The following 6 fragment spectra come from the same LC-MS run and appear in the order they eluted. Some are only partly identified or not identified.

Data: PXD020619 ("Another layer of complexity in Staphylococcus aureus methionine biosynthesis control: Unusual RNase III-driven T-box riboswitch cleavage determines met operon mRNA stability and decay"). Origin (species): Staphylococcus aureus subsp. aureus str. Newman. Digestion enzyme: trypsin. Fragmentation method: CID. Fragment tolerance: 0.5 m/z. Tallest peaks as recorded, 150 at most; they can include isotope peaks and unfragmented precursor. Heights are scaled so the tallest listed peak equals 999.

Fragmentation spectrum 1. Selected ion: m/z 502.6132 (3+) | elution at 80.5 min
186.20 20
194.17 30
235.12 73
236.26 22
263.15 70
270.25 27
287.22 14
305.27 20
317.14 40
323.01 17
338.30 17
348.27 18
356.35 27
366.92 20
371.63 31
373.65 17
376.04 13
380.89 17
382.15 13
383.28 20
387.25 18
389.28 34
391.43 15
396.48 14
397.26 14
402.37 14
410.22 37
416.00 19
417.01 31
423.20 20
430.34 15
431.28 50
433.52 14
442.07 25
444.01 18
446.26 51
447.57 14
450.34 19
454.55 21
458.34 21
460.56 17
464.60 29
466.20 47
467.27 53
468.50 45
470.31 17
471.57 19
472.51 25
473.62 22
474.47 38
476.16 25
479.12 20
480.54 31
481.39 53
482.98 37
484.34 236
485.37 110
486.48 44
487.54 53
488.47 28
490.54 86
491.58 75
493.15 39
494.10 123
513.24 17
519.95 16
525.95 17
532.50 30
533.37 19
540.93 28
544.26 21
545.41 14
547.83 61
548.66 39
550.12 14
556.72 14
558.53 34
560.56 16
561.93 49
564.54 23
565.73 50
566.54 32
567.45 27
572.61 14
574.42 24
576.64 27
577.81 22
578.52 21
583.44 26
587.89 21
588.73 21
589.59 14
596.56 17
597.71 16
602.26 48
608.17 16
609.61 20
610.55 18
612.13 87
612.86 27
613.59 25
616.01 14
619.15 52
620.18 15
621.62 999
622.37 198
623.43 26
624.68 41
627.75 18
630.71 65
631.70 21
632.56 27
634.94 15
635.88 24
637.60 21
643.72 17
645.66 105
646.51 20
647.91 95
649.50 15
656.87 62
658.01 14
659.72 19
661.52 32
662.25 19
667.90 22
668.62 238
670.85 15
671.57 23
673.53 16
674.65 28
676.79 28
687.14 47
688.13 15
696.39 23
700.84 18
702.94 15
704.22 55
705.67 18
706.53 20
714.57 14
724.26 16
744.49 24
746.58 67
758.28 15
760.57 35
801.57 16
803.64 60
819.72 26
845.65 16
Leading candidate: GK[Label:13C(6)15N(2)]PQIEVTFDIDK[Label:13C(6)15N(2)] - 30%
Identified fragments:
270.25 y2
383.28 y3
194.17 b2
647.91 y11-H2O 2+

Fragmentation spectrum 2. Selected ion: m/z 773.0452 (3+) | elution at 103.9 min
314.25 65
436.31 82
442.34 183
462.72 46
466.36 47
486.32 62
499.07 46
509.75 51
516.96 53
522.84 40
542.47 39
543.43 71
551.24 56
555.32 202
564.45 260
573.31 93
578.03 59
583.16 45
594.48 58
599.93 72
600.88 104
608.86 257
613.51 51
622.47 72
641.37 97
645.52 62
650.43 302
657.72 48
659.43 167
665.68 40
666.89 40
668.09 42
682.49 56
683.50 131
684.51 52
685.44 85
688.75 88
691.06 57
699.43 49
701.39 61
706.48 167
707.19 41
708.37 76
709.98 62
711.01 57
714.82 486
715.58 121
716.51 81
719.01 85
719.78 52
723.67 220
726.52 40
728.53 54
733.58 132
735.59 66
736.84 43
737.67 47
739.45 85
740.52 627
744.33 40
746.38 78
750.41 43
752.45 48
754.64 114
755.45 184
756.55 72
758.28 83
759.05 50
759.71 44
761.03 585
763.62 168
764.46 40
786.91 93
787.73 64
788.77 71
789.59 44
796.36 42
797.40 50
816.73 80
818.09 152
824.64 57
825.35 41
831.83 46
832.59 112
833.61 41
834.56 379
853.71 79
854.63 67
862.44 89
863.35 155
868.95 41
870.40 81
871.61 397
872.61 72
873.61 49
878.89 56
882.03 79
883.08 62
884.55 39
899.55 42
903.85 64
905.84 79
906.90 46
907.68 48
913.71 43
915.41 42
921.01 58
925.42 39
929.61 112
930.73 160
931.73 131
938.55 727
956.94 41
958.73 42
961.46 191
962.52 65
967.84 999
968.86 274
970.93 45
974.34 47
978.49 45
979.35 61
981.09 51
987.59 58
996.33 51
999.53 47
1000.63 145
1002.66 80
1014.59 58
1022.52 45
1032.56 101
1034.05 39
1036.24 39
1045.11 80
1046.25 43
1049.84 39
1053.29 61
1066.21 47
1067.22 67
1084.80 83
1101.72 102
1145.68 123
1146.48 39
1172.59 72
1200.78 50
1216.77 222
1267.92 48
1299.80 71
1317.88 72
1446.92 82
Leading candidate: MPSAVGYQPTLATEMGQLQER[Label:13C(6)15N(4)] - 99%
Mods: a heavy SILAC label on R21
Formula: C92[13C]6H159N23[15N]4O33S2
Monoisotopic mass: 2316.1118 Da
Error: +0.9 ppm
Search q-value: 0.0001
From protein: ATP synthase subunit beta (atpD, A6QIU7)
Location: 268-288
Taxon: Staphylococcus aureus
Identified fragments:
314.25 y2
442.34 y3
555.32 y4
683.50 y5
740.52 y6
871.61 y7
436.31 y7 2+
1000.63 y8
1101.72 y9
1045.11 y19 2+
486.32 b5
543.43 b6
706.48 b7
834.56 b8
1032.56 b10
1145.68 b11
573.31 b11 2+
1216.77 b12
608.86 b12 2+
1317.88 b13
659.43 b13 2+
1446.92 b14
818.09 b16 2+
938.55 b18 2+
733.58 y13-H2O 2+
1084.80 y20-H2O 2+
564.45 b11-H2O 2+
650.43 b13-H2O 2+
714.82 b14-H2O 2+
929.61 b18-H2O 2+
684.51 y5 isotope
872.61 y7 isotope
1146.48 b11 isotope

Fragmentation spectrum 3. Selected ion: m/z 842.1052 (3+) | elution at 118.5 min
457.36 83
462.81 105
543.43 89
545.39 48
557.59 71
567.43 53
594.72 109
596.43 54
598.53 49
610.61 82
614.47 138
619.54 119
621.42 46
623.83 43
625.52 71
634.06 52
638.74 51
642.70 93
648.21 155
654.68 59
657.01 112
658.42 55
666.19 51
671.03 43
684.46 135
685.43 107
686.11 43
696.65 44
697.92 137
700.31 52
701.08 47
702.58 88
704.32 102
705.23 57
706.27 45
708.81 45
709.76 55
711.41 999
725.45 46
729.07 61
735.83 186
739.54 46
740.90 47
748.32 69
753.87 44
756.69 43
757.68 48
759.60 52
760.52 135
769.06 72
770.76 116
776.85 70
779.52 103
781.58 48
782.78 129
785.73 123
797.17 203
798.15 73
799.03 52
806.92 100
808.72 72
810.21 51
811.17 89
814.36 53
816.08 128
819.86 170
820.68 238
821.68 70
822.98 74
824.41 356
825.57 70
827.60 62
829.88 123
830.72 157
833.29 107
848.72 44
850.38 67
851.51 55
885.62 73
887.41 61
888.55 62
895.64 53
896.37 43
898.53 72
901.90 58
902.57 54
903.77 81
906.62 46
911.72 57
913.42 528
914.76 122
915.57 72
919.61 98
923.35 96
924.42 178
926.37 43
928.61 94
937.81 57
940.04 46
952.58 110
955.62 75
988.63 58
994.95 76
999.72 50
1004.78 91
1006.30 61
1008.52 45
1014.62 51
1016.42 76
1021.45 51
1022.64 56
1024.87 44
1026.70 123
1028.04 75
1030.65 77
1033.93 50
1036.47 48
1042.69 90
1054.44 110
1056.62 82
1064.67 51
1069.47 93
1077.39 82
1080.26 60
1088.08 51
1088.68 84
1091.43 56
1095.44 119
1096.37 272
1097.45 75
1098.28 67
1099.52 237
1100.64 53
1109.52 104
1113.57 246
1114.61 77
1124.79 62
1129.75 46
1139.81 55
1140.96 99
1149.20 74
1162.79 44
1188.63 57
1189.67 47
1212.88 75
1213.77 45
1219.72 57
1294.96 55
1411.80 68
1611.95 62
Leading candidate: VEVGEAVGTIAAQSIGEPGTQLTMR[Label:13C(6)15N(4)] - 90%
Mods: a heavy SILAC label on R25
Formula: C100[13C]6H180N26[15N]4O38S
Monoisotopic mass: 2523.2878 Da
Error: +2.4 ppm
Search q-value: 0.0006
Identified fragments:
658.42 y5
913.42 y8
457.36 y8 2+
1042.69 y9
1099.52 y10
785.73 y15 2+
684.46 b7
955.62 b10
1026.70 b11
657.01 b14 2+
1611.95 b17
1054.44 b22 2+
824.41 b9-H2O
704.32 b15-H2O 2+
825.57 b9-H2O isotope
1100.64 y10 isotope

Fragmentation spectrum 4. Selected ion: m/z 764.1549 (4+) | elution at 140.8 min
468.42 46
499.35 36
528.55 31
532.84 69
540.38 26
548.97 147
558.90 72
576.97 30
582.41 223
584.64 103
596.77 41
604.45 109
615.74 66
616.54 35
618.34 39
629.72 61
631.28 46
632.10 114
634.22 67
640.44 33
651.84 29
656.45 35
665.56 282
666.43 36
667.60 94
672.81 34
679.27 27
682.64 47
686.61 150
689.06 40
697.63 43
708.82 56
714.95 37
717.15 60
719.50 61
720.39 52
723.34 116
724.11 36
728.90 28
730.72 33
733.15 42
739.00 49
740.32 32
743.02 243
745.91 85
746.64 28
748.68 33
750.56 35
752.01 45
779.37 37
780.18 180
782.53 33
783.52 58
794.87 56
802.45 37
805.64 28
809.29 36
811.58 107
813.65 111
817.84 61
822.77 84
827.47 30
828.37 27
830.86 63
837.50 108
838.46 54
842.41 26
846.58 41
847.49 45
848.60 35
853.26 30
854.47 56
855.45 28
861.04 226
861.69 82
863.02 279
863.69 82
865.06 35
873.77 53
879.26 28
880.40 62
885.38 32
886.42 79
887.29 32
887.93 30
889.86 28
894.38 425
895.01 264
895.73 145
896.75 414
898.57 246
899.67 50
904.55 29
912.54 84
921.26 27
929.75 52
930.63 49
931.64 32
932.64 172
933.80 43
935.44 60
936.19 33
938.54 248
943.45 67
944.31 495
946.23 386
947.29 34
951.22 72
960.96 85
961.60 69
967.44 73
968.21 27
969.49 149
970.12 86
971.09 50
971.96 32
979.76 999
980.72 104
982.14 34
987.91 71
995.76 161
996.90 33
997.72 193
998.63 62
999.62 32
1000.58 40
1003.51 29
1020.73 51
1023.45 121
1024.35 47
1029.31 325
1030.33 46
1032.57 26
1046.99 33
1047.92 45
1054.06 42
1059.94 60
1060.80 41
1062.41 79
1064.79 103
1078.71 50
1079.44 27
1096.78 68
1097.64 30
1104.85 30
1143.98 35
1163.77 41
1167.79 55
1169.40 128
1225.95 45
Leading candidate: R[Label:13C(6)15N(4)]IQEVEGLEVVAVNDLTDDDMLAHLLK[Label:13C(6)15N(2)] - 40%
Identified fragments:
811.58 y14 2+
861.04 y15 2+
896.75 y16 2+
946.23 y17 2+
995.76 y18 2+
935.44 b8
582.41 b10 2+
632.10 b11 2+
667.60 b12 2+
938.54 b17 2+

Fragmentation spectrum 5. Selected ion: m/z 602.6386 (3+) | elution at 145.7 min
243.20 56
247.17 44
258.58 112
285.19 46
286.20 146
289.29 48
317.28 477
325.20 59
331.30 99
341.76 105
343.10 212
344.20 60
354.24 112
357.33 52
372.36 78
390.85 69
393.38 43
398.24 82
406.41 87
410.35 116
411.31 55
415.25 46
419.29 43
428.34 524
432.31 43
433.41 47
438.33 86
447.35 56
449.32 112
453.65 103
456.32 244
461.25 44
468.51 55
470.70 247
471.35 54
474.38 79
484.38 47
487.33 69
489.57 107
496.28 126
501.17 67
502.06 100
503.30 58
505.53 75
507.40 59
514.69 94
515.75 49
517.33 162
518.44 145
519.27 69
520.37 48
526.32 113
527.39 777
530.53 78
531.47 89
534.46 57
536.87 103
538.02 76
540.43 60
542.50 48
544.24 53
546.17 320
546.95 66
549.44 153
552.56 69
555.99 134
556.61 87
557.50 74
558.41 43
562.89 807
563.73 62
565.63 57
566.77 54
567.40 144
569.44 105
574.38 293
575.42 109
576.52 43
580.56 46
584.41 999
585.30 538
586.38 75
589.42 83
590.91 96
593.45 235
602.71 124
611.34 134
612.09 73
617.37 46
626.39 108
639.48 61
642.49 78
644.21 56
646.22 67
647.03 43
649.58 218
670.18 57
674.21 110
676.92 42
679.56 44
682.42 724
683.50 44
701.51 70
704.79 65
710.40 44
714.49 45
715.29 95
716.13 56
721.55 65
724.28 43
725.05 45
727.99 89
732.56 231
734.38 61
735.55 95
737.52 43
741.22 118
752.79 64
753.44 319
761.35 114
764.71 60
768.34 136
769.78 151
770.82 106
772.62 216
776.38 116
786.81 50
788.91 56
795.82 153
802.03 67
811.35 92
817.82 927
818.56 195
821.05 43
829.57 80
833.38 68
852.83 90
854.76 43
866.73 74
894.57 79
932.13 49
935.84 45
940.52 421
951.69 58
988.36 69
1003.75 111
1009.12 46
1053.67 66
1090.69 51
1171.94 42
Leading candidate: [Carbamidomethyl]-MIAPVLEELAADYEGK - 70%
Identified fragments:
496.28 y4
611.34 y5
682.42 y6
753.44 y7
569.44 b5
940.52 b8
1053.67 b9
527.39 b9 2+
589.42 b11-H2O 2+
341.76 y6 2+ or b6 2+
562.89 y10 2+ or b10 2+
683.50 y6 isotope

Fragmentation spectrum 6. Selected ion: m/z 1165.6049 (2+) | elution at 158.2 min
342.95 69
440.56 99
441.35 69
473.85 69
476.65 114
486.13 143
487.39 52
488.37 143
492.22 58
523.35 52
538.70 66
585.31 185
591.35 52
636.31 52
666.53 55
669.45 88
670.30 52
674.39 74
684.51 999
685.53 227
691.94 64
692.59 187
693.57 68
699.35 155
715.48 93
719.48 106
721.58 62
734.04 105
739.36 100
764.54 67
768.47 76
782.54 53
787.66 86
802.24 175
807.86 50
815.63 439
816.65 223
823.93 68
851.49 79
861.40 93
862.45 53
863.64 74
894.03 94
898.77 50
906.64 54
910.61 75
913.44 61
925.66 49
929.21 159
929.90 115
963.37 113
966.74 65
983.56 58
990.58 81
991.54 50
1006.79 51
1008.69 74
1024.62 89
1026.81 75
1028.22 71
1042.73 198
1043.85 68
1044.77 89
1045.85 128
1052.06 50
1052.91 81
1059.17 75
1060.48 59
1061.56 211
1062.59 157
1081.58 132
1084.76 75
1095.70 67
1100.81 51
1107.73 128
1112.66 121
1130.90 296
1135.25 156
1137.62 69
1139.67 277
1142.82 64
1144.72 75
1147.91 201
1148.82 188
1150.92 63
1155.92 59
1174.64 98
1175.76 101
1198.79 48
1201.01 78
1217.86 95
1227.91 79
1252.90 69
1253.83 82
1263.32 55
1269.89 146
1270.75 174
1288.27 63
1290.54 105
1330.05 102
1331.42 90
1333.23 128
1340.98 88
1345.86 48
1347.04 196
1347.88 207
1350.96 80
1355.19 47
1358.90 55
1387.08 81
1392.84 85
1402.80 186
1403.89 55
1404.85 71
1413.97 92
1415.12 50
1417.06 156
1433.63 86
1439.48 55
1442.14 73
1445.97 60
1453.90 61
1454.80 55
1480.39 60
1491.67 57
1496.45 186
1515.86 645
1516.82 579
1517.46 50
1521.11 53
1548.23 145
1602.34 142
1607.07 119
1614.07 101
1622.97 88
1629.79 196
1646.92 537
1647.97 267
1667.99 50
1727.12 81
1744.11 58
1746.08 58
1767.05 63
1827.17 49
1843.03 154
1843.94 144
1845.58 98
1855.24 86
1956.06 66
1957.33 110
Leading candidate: [Carbamidomethyl]-DALEVFEEAINNIMPVLEVK - 75%
Identified fragments:
488.37 y4
684.51 y6
815.63 y7
1042.73 y9
1269.89 y11
1340.98 y12
1746.08 y15
585.31 b5
861.40 b7
990.58 b8
1061.56 b9
1174.64 b10
1402.80 b12
1515.86 b13
1646.92 b14
1843.03 b16
1956.06 b17
666.53 y6-H2O
910.61 y8-H2O
1252.90 y11-NH3
1827.17 y16-H2O
1270.75 b11-H2O
1629.79 b14-NH3
685.53 y6 isotope
816.65 y7 isotope
862.45 b7 isotope
991.54 b8 isotope
1043.85 y9 isotope
1062.59 b9 isotope
1403.89 b12 isotope
1516.82 b13 isotope
1647.97 b14 isotope
1843.94 b16 isotope